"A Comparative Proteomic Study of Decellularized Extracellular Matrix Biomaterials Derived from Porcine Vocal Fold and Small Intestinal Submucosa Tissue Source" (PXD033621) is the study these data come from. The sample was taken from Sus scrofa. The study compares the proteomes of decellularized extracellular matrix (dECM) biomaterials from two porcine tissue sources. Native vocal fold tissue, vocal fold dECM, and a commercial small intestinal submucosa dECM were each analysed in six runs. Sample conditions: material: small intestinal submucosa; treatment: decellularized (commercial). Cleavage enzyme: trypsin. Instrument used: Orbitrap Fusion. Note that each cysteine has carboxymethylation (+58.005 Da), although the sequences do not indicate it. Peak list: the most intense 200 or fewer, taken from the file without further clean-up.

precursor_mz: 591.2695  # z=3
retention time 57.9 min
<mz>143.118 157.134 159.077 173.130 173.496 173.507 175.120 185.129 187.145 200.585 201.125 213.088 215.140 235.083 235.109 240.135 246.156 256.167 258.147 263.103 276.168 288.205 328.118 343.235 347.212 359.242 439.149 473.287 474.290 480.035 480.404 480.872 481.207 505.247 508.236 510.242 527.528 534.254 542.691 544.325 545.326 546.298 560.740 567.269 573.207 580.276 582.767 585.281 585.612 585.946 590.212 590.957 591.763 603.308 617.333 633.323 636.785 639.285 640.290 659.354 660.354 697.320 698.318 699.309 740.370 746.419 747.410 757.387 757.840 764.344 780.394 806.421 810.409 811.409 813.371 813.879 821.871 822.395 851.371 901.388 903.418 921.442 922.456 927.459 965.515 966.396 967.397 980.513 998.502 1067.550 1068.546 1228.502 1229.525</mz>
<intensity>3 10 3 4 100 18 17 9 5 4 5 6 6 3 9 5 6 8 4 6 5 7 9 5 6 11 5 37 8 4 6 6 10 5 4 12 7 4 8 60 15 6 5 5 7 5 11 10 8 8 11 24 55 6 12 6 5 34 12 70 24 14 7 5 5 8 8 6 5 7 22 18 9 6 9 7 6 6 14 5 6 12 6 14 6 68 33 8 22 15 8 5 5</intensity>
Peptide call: KFAM(diox)EPDDFDANALR - 0.90
Mods: dioxidation on M4
Formula: C76H114N20O27S
Calculated monoisotopic mass: 1770.7883 Da
Intensity explained: 45%
Cleavages seen: 11 of 14
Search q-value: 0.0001
Order not shown by the fragments: K1-A3, P6-D7
Identified fragments: 659.354 (y6), 966.396 (b8), 544.325 (y5), 473.287 (y4), 639.285 (b5), 967.397 (b8 iso1), 660.354 (y6 iso1), 806.421 (y7), 175.120 (y1), 545.326 (y5 iso1), 851.371 (b7), 510.242 (b4), 640.290 (b5 iso1), 921.442 (y8), 590.212 (int. PDDFD), 359.242 (y3), 157.134 (int. AL-28), 185.129 (int. AL), 328.118 (int. PDD), 235.109 (int. DF-28), 474.290 (y4 iso1), 288.205 (y2), 263.103 (int. DF), 213.088 (int. PD), 347.212 (b3), 567.269 (y10^2+), 1228.502 (b10)